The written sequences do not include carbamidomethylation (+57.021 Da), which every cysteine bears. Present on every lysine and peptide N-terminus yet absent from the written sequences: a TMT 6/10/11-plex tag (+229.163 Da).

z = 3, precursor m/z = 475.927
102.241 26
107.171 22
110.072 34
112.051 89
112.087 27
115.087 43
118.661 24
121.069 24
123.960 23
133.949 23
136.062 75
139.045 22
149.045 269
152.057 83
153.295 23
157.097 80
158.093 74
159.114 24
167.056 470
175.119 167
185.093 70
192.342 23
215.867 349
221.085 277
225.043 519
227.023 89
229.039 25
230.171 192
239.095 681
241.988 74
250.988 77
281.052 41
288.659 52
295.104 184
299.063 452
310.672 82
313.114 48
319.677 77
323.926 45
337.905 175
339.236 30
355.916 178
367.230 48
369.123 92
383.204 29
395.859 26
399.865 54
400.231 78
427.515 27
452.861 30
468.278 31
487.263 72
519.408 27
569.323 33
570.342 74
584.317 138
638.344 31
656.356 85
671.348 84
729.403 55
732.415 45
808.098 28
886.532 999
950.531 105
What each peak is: 175.119 -> y(1)+, 400.231 -> y(4)+, 487.263 -> y(5)+, 584.317 -> y(6)+, 671.348 -> y(7)+, 367.230 -> b(1)+, 468.278 -> b(2)+, 569.323 -> b(3)+, 656.356 -> b(4)+, 158.093 -> y(1)-NH3+, 383.204 -> y(4)-NH3+, 638.344 -> b(4)-H2O+, 319.677 -> b(4)-H2O++, 339.236 -> a(1)+, 110.072 -> immonium H, 112.087 -> immonium R-NH3, 230.171 -> whole tag
Leading candidate: HTTSVSPSPAGR - 90%
PTMs: only the fixed ones
Theoretical neutral mass: 1424.7575 Da
Intensity explained: 16%
Backbone bonds with an ion: 9 of 11
Stretches of unproven order: P9-G11

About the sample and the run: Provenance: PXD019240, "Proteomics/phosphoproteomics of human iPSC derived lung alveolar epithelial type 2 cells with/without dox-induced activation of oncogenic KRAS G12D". The sample comes from Homo sapiens. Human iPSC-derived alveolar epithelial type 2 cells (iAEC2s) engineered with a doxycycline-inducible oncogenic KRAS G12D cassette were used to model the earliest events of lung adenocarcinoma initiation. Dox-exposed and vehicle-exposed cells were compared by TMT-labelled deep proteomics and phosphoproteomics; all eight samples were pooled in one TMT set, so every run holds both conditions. Sample details: strain: iPSC line with NKX2-1 GFP and SFTPC tdTomato reporters; material: iPSC-derived alveolar epithelial type 2 cells; genotype: doxycycline-inducible KRAS G12D in AAVS1; extract: whole proteome; tmt mix: doxycycline vs vehicle. The peptides come from proteins digested with trypsin. The instrument in this experiment was Q Exactive HF-X. Fragments with a clear isotope pattern were recalculated as singly charged ions.